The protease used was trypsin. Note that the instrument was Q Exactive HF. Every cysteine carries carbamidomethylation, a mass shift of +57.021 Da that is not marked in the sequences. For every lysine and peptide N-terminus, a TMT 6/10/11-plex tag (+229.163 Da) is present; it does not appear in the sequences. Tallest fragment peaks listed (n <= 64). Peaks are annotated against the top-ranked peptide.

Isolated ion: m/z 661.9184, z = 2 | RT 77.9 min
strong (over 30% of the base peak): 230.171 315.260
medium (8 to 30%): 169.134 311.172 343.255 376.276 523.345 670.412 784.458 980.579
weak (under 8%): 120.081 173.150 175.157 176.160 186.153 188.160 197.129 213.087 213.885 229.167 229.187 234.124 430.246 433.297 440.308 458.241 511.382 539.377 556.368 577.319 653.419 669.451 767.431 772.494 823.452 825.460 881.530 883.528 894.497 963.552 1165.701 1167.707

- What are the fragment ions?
  y1 +K 376.276, y2 +F 523.345, y3 +F 670.412, y4 +N 784.458, y5 +V 883.528, y6 +P 980.579, b1 +L 343.255, b2 +P 440.308, b3 +V 539.377, b4 +N 653.419, y4-NH3 767.431, y6-NH3 963.552, a1 315.260, a3 511.382, int(PV-CO) 169.134, int(PV) 197.129, int(PVN) 311.172, int(PVNF) 458.241, Imm-F 120.081, cleaved tag 230.171

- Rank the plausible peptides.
  LPVNFFK - 0.99